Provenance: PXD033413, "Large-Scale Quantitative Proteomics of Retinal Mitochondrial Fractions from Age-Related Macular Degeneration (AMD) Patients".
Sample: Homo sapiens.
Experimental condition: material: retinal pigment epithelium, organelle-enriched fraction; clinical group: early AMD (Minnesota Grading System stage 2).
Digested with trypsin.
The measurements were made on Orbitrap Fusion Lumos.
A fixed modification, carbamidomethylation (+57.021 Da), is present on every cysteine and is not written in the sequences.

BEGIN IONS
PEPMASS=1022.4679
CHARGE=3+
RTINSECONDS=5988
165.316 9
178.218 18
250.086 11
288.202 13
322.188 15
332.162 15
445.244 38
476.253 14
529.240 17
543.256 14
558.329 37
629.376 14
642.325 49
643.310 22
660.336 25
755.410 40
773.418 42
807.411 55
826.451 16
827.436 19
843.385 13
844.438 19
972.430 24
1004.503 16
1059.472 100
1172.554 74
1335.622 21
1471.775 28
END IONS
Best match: KLFEGENEHLSSMNNYLSETYQEFR
Assignment confidence: very likely
Mods: none
Calculated mass: 3064.3873 Da
Matched intensity: 32%
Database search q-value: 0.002
Organism: Homo sapiens
Peak assignments: 322.188 -> y2, 843.385 -> y6, 972.430 -> y7, 1059.472 -> y8, 1172.554 -> y9, 1335.622 -> y10